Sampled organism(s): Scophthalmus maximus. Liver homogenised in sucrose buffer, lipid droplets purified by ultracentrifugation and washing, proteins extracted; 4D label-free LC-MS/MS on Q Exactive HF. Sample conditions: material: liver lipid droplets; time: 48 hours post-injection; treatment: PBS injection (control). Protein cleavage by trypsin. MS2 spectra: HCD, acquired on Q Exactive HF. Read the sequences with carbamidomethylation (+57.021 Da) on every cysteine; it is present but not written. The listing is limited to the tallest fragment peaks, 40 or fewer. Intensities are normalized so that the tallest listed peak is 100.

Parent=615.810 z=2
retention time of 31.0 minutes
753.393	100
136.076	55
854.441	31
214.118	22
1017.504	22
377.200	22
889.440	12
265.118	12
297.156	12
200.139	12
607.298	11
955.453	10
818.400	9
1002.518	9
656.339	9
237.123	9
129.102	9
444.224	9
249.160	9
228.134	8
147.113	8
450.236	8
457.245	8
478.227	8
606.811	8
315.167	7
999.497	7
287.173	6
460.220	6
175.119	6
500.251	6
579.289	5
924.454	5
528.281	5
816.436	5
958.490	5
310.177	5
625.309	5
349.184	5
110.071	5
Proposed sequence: GGVYTPGAAFYK (0.99)
Modified residues: none; Molecular formula: C59H83N13O16; Calculated mass: 1229.6081 Da; Cleavages seen: 8 of 11; Stretches of unproven order: G1-V3, G7-A8
Ion assignments:
753.393 → y_7
136.076 → imm. Y
854.441 → y_8
214.118 → b_3
1017.504 → y_9
377.200 → y_7 2+
265.118 → int. YT
297.156 → int. PGAA
607.298 → precursor-NH3 2+
656.339 → y_6
237.123 → int. YT-CO
129.102 → y_1-H2O
444.224 → int. PGAAF
147.113 → y_1
450.236 → a_5
457.245 → y_3
478.227 → b_5
606.811 → precursor-H2O 2+
999.497 → y_9-H2O
460.220 → b_5-H2O
500.251 → y_9-H2O 2+
528.281 → y_4
310.177 → y_2